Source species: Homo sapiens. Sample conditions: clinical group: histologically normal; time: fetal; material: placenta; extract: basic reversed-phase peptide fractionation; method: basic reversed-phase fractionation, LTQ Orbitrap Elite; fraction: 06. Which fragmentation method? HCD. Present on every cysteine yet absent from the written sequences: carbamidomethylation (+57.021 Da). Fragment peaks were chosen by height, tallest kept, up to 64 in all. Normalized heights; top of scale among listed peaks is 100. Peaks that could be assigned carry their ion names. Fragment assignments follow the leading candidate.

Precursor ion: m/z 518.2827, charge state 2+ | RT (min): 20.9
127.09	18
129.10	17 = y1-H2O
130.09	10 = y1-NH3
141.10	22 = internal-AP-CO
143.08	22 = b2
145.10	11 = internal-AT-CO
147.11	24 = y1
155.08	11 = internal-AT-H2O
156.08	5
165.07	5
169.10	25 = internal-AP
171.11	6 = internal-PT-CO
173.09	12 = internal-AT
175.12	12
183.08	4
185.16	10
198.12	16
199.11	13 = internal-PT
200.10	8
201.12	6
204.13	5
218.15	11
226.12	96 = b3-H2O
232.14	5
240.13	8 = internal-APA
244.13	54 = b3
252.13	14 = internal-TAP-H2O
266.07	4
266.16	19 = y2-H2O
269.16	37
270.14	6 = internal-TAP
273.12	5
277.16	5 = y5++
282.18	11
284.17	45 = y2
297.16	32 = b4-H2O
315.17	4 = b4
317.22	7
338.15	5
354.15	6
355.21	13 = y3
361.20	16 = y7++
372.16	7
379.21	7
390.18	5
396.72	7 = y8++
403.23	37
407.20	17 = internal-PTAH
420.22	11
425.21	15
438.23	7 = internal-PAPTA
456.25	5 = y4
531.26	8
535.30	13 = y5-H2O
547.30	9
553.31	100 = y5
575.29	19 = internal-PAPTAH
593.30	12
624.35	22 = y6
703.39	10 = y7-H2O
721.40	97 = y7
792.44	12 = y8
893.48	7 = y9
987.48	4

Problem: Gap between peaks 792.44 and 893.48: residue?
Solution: Between the peaks lies a gap of 101.04, matching threonine (T), for which the residue mass is 101.05.

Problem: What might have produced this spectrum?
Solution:
  AATAPAPTAHK (almost certain, 99%)